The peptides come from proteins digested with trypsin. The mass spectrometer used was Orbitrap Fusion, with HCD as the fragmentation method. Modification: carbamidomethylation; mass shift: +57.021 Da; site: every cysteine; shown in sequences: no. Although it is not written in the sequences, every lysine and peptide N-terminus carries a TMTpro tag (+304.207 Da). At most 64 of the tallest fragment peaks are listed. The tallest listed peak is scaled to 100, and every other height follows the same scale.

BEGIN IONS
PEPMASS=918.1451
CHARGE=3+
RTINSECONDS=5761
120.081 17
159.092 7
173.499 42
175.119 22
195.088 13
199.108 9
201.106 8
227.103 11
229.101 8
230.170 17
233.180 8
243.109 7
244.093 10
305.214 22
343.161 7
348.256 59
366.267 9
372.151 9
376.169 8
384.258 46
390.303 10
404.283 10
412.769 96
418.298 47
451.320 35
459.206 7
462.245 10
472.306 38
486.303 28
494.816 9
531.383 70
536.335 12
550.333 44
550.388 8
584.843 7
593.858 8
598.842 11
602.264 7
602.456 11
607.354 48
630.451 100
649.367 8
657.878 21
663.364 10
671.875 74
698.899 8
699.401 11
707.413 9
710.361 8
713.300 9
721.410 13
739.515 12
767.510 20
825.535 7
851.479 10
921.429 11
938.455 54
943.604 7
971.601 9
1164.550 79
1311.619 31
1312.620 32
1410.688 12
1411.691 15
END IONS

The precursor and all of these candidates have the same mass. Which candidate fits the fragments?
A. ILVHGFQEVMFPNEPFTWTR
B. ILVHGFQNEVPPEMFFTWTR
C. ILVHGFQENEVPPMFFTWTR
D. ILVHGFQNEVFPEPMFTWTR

(D)
Matched b and y ions stand at 12 for A, 17 for B, 14 for C and 19 for D.

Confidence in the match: almost certain, 99%
Annotation: y1+ (175.119) | y3+ (462.245) | y5+ (710.361) | y7+ (938.455) | y9+ (1164.550) | y10+ (1311.619) | y11+ (1410.688) | b1+ (418.298) | b2+ (531.383) | b3+ (630.451) | b4+ (767.510) | b4++ (384.258) | b5++ (412.769) | b6+ (971.601) | b6++ (486.303) | b7++ (550.333) | b8++ (607.354) | b9++ (671.875) | b10++ (721.410) | y7-NH3+ (921.429) | b8-NH3++ (598.842) | b9-NH3++ (663.364) | a1+ (390.303) | a3+ (602.456) | a4+ (739.515) | a6+ (943.604) | int HG (195.088) | int PE-CO (199.108) | int PM-CO (201.106) | int PE (227.103) | int PM (229.101) | int QN (243.109) | int NE (244.093) | int NEV (343.161) | int QNE (372.151) | int PMF (376.169) | int PEPMF (602.264) | F immonium (120.081) | W immonium (159.092) | tag ion (305.214) | y10+ iso1 (1312.620) | y11+ iso1 (1411.691)